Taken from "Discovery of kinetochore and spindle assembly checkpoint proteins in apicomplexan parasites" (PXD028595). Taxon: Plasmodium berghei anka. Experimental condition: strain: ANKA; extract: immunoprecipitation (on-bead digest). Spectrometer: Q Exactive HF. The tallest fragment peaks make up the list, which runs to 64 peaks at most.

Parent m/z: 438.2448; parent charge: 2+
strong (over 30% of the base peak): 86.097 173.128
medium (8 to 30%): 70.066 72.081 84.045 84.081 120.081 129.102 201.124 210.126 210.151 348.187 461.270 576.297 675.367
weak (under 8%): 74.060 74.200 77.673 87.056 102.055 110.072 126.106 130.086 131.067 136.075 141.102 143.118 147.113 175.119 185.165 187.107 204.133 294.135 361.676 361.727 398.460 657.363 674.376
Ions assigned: 147.113 (y1) | 348.187 (y3) | 461.270 (y4) | 576.297 (y5) | 675.367 (y6) | 201.124 (b2) | 129.102 (y1-18) | 130.086 (y1-17) | 173.128 (a2) | 72.081 (imm(V)) | 84.081 (imm(K-17)) | 86.097 (imm(L/I)) | 87.056 (imm(N))
Candidate peptides: {"SLVN[+0.9840]LSNK": "firm, 99%"}
Elemental formula: C37H66N10O14 | Precursor error: -1.1 ppm | Explained intensity: 68% | Measured neutral mass: 874.475 Da | Residues the ladder does not order: S1-L2, S6-N7